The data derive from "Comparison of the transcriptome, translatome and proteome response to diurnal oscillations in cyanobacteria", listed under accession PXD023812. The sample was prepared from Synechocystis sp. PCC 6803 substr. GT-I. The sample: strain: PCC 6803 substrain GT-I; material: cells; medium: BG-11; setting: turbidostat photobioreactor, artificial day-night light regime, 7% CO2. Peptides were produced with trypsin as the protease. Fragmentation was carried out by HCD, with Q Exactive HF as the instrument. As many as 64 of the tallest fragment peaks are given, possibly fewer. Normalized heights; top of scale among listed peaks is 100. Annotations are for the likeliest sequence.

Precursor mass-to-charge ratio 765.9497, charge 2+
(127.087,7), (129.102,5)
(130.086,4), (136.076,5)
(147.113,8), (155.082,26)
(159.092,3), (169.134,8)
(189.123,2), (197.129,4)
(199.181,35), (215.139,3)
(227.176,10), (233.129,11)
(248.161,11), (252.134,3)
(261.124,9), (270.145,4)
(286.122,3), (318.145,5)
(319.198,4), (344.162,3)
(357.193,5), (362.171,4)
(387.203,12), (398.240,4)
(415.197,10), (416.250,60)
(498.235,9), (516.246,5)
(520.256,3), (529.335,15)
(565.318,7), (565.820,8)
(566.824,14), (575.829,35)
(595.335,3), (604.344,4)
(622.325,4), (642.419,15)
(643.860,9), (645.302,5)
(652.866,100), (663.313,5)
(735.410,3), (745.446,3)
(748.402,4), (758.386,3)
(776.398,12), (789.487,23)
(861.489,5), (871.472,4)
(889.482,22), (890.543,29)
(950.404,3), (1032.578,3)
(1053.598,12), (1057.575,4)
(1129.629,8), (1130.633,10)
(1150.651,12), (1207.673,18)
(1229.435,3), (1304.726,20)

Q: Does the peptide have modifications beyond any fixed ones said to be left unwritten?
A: Nope.

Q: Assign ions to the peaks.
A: 652.866 [y12++]; 416.250 [y4+]; 575.829 [y10++]; 199.181 [a2+]; 890.543 [y8+]; 155.082 [PG internal]; 789.487 [y7+]; 889.482 [b8+]; 1304.726 [y12+]; 1207.673 [y11+]; 529.335 [y5+]; 642.419 [y6+]; 566.824 [y10-H2O++]; 1150.651 [y10+]; 1053.598 [y9+]; 233.129 [PY-CO internal]; 248.161 [y2+]; 415.197 [PGPY internal]; 227.176 [b2+]; 261.124 [PY internal]; 643.860 [y12-H2O++]; 147.113 [y1+]; 127.087 [PG-CO internal]; 516.246 [PGPYT internal]; 129.102 [y1-H2O+]; 318.145 [GPY internal]; 136.076 [imm Y]; 663.313 [PGPYTF internal]; 861.489 [a8+]; 604.344 [y11++]; 871.472 [b8-H2O+]; 319.198 [y3+]; 398.240 [y4-H2O+]; 362.171 [PYT internal]; 130.086 [y1-NH3+]; 270.145 [PAT internal]; 622.325 [PYTFL internal]; 252.134 [PGP internal]; 595.335 [y11-H2O++]; 735.410 [PYTFLL internal]; 344.162 [PYT-H2O internal]

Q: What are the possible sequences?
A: LIPGPYTFLLPATK
Conf.: 99%